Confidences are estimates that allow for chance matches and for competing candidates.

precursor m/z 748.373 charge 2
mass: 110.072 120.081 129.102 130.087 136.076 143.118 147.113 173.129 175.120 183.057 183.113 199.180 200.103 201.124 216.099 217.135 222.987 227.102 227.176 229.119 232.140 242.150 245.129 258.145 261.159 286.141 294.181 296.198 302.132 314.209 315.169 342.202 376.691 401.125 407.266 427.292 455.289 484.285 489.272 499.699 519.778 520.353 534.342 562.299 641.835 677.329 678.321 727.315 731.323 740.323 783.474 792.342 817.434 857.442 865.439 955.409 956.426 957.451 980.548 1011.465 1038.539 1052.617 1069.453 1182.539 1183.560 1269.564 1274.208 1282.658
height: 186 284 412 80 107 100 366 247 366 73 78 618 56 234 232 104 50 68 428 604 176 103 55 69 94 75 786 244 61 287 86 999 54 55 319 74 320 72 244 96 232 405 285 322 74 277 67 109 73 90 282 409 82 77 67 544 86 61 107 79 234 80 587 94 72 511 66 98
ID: ILSLNYDDSTAAGR, probability 99%
Modified residues: none; Formula: C63H102N18O24; Matched intensity: 36%; Cleavages seen: 9 of 13; Precursor neutral mass: 1494.731 Da; Order not shown by the fragments: S9-A12
Peak labels: 199.180 -> a_2; 1069.453 -> y_10; 955.409 -> y_9; 1269.564 -> y_12; 227.176 -> b_2; 792.342 -> y_8; 175.120 -> y_1; 562.299 -> y_6; 314.209 -> b_3; 677.329 -> y_7; 296.198 -> b_3-H2O; 232.140 -> y_2; 136.076 -> Y immonium; 1182.539 -> y_11; 315.169 -> int SLN; 427.292 -> b_4; 200.103 -> int AAG

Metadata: This sample is of Homo sapiens origin. The sample: run type: fraction series; strain: Hep3B; material: cells; health: hepatocellular carcinoma; method: Q Exactive, data-dependent LC-MS/MS; fraction: fraction 7. The technique used to fragment the peptides was HCD.